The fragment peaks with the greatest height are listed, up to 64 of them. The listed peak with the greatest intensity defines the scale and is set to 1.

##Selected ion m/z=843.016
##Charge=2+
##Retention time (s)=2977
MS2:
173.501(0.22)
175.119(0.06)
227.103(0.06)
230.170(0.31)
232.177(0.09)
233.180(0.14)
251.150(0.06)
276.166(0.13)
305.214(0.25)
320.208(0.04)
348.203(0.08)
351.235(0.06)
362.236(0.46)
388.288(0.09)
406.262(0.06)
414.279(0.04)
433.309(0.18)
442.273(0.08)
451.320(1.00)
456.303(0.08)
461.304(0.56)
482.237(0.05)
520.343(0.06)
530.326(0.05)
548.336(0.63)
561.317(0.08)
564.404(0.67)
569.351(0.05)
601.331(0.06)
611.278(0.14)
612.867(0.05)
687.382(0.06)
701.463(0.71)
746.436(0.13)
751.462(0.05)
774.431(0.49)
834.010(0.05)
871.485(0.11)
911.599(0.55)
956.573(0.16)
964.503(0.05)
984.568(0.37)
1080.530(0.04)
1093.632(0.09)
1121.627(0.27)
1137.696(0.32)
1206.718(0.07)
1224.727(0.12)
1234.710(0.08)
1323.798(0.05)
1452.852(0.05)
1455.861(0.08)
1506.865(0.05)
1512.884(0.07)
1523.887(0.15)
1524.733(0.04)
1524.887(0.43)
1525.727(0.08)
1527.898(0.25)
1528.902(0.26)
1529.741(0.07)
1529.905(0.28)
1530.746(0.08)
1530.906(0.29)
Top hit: [TMTpro]-GVSPEPIHLK[TMTpro]
Estimated confidence: 99%
Mods: a TMTpro tag on the N-terminus and a TMTpro tag on K10; Elemental formula: C65[13C]14H131N15[15N]4O20; Monoisotopic mass: 1684.0169 Da; From protein: Dynamin-1-like protein (Dnm1l, O35303); Residues the ladder does not order: P4-E5
Annotated peaks: y1 451.320 | y2 564.404 | y3 701.463 | y5 911.599 | y5++ 456.303 | y7 1137.696 | y7++ 569.351 | y8 1224.727 | y8++ 612.867 | y9 1323.798 | b1 362.236 | b2 461.304 | b3 548.336 | b5 774.431 | b6 871.485 | b7 984.568 | b8 1121.627 | b8++ 561.317 | b9 1234.710 | y8-H2O 1206.718 | b3-H2O 530.326 | a2 433.309 | a3 520.343 | a5 746.436 | a7 956.573 | a8 1093.632 | parent-H2O++ 834.010 | int(PE) 227.103 | int(IH) 251.150 | int(PIH) 348.203 | int(PEPIHL) 687.382 | intact tag 305.214

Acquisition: The sample is from Rattus norvegicus. Conditions of this sample: material: whole brain. Peptides were produced with trypsin as the protease. Instrument used: Orbitrap Fusion. Fragmentation used: HCD.